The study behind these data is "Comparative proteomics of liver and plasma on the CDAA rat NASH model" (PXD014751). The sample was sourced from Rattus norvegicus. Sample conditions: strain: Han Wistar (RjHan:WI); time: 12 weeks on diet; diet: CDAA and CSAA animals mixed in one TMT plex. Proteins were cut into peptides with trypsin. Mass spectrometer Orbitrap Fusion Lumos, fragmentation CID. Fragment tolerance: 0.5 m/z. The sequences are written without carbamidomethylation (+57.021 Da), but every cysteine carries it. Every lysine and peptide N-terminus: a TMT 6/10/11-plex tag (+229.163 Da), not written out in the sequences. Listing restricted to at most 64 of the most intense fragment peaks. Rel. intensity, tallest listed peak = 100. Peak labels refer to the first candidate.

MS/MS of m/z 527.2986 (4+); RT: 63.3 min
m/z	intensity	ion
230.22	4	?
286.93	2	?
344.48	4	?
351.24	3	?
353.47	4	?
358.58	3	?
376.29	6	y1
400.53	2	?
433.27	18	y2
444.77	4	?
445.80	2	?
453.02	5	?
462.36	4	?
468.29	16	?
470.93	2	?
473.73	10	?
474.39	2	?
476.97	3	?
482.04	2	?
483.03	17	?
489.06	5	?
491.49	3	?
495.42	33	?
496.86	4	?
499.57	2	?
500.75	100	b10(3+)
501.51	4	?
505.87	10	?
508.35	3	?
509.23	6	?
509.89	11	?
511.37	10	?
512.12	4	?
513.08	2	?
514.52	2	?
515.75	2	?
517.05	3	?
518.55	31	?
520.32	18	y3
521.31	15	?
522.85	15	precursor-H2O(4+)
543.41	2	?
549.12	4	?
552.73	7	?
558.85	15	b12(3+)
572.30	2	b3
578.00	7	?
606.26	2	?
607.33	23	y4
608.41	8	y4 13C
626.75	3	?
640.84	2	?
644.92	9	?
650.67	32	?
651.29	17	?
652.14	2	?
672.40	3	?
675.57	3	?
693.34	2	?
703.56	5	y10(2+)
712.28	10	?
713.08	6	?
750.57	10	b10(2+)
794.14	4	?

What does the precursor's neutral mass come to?
In daltons, 2105.165, from (m/z − 1.00728) × 4.

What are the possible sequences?
GREEKPAASDSSGK
Probability correct: 99%